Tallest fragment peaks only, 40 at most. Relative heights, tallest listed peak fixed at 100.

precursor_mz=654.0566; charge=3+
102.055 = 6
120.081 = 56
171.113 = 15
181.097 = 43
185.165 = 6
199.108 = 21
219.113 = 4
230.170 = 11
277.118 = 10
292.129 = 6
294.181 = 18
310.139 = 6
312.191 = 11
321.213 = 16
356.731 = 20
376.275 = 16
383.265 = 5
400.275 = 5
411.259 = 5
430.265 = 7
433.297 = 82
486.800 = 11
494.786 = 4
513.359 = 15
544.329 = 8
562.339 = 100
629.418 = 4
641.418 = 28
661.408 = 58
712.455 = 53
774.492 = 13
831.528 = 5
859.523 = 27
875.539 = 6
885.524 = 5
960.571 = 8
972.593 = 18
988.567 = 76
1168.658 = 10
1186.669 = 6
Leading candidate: [TMT6plex]-LGIQAFEPTLVEGK[TMT6plex] 99%
Formula: C85[13C]8H152N18[15N]2O25
Calculated mass: 1959.1447 Da
Precursor mass error: +1.7 ppm
Matched intensity: 90%
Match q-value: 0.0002
Protein match: DNA-directed RNA polymerase subunit beta' (rpoC, A0A6P1ZI03)
Residues: 438-451
Taxon: Oceanidesulfovibrio marinus
Neutral mass: 1959.148 Da
Matched peaks:
102.055 = 6 (imm(E))
120.081 = 56 (imm(F))
171.113 = 15 (int GI)
181.097 = 43 (int PT-H2O)
185.165 = 6 (none)
199.108 = 21 (int PT)
219.113 = 4 (int AF)
230.170 = 11 (whole tag)
277.118 = 10 (int FE)
292.129 = 6 (none)
294.181 = 18 (int PTL-H2O)
310.139 = 6 (none)
312.191 = 11 (int PTL)
321.213 = 16 (none)
356.731 = 20 (none)
376.275 = 16 (y1)
383.265 = 5 (none)
400.275 = 5 (b2)
411.259 = 5 (int PTLV)
430.265 = 7 (none)
433.297 = 82 (y2)
486.800 = 11 (y7++)
494.786 = 4 (none)
513.359 = 15 (b3)
544.329 = 8 (y3-H2O)
562.339 = 100 (y3)
629.418 = 4 (none)
641.418 = 28 (b4)
661.408 = 58 (y4)
712.455 = 53 (b5)
774.492 = 13 (y5)
831.528 = 5 (a6)
859.523 = 27 (b6)
875.539 = 6 (y6)
885.524 = 5 (none)
960.571 = 8 (a7)
972.593 = 18 (y7)
988.567 = 76 (b7)
1168.658 = 10 (b9-H2O)
1186.669 = 6 (b9)

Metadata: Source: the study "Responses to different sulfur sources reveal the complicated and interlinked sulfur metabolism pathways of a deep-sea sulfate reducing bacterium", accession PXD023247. The origin of the sample is Oceanidesulfovibrio marinus. Experimental condition: run type: fraction series; strain: CS1; material: cells. Digestion of the proteins employed trypsin. Data were collected with HCD fragmentation on Q Exactive Plus.